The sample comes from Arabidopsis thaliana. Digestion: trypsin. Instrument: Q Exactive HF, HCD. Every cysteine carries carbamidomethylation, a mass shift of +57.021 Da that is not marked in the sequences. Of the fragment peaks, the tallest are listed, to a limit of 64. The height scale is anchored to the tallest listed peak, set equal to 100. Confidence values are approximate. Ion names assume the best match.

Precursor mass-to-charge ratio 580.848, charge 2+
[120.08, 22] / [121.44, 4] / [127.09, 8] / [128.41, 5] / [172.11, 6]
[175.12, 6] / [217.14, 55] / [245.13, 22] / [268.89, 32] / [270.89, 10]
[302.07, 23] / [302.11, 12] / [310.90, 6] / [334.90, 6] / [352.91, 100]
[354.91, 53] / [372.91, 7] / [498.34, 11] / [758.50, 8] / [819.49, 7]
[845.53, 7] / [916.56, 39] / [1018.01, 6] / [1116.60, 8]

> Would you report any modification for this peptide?
No, none.

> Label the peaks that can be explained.
y1 = 175.12, y4 = 498.34, y6 = 758.50, y7 = 845.53, y8 = 916.56, b2 = 245.13, a2 = 217.14, immonium F = 120.08

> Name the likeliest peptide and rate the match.
MLASFLPLLR
ID confidence: confident

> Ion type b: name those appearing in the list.
b2.

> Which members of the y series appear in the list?
y1, y4, y6, y7 and y8.